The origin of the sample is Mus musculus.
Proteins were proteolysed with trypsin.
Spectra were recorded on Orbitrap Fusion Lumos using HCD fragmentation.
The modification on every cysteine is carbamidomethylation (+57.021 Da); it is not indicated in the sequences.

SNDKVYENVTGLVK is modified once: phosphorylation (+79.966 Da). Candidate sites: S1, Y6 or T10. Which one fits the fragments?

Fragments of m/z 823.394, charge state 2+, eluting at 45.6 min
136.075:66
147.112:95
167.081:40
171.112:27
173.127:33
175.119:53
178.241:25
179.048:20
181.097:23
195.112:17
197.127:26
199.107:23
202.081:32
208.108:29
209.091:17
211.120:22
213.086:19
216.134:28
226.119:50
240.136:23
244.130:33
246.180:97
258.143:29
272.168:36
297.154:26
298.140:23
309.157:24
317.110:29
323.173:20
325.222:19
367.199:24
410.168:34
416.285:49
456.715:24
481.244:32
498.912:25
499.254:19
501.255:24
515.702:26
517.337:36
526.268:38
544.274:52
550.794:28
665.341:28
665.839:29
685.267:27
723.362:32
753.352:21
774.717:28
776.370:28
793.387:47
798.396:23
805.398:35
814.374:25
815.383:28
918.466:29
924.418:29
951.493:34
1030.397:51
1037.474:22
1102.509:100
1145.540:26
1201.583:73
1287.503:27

With the modification on Y6 there is a fit to b8 2+ at 515.702, y5 at 517.337 and b8 at 1030.397; with it on T10 there is not. Modification at Y6 explains b5 at 544.274, y9 at 1102.509 and y10 at 1201.583; modification at S1 does not. The site turns out to be Y6: SNDKVY(ph)ENVTGLVK.

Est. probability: 0.99
Explained peaks:
- 136.075: immonium Y
- 147.112: y1
- 202.081: b2
- 240.136: VTG-H2O internal
- 246.180: y2
- 258.143: VTG internal
- 317.110: b3
- 416.285: y4
- 515.702: b8 2+
- 517.337: y5
- 526.268: b5-H2O
- 544.274: b5
- 665.341: y11 2+
- 665.839: y11 2+ iso1
- 1030.397: b8
- 1102.509: y9
- 1201.583: y10
- 1287.503: b11